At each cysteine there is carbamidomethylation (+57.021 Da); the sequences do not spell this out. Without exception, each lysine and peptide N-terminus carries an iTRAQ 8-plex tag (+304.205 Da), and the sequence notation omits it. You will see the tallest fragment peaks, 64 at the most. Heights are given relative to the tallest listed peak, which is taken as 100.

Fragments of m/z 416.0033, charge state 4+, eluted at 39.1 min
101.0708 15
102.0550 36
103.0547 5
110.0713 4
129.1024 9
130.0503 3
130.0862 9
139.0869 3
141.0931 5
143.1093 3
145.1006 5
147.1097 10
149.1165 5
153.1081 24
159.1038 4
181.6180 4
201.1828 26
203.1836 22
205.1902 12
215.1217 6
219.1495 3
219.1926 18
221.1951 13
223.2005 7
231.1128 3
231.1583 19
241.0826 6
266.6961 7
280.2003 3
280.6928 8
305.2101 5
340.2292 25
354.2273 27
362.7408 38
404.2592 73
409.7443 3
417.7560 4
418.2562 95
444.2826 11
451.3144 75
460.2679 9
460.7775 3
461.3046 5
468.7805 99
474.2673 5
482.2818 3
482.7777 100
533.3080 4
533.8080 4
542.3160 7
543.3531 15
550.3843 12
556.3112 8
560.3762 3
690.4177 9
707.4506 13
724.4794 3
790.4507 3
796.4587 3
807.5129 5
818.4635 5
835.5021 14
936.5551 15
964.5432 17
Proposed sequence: RVFQEFVK
Certainty: 0.99
Other possibilities: n/a
Modified residues: only the fixed ones
Theoretical neutral mass: 1659.9922 Da
Share of listed intensity explained: 59%
Bond coverage: 7 of 7
Order not fixed by the main ion series: none
Ions assigned: y1 451.3144 | y2 550.3843 | b1 461.3046 | b1²⁺ 231.1583 | b2 560.3762 | b2²⁺ 280.6928 | b3 707.4506 | b3²⁺ 354.2273 | b4 835.5021 | b4²⁺ 418.2562 | b5 964.5432 | b5²⁺ 482.7777 | b6²⁺ 556.3112 | y5-H2O²⁺ 468.7805 | b2-NH3 543.3531 | b3-NH3 690.4177 | b4-NH3²⁺ 409.7443 | b5-NH3²⁺ 474.2673 | a4 807.5129 | a5 936.5551 | Q immonium 101.0708 | E immonium 102.0550 | cleaved tag 305.2101

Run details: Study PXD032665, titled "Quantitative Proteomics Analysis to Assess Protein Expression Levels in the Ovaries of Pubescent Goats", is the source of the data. Source species: Capra hircus. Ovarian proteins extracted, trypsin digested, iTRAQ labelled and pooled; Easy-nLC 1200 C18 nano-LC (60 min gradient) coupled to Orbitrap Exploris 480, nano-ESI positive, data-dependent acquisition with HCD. Sample details: strain: Anhui white goat; material: ovary; itraq mix: prepubertal and pubertal ovaries. Peptides were generated by digestion with trypsin.